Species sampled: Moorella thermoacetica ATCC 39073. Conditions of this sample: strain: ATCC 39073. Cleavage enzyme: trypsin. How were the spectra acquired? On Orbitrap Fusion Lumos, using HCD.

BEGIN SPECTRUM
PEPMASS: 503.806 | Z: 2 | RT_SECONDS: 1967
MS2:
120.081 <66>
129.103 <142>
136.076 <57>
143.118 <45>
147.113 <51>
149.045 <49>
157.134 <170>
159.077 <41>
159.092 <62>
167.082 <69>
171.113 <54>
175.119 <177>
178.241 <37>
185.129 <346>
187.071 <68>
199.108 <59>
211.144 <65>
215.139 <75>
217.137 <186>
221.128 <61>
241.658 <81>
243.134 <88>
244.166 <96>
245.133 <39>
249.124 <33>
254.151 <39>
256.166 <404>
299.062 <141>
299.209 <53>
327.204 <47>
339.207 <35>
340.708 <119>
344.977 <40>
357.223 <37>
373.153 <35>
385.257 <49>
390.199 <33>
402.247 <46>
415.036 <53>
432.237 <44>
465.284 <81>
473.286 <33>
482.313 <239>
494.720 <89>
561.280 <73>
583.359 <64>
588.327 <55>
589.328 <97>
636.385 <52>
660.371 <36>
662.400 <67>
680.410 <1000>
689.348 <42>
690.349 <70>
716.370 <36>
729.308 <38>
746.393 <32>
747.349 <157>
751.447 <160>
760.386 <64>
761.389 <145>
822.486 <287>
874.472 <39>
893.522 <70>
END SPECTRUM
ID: LAAAPTPPLR
Reliability: secure, 99%
Close rivals: nothing close
Molecular formula: C46H79N13O12 | Calculated mass: 1005.5971 Da | Share of listed intensity explained: 55% | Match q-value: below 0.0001 | Neutral mass: 1005.597 Da
Ion assignments:
y1: 175.119
y3: 385.257
y4: 482.313
y5: 583.359
y6: 680.410
y6^2: 340.708
y7: 751.447
y8: 822.486
y9: 893.522
b2: 185.129
b3: 256.166
b4: 327.204
y4-17: 465.284
y6-18: 662.400
a2: 157.134
a4: 299.209
internal PT-28: 171.113
internal PT: 199.108
internal PL: 211.144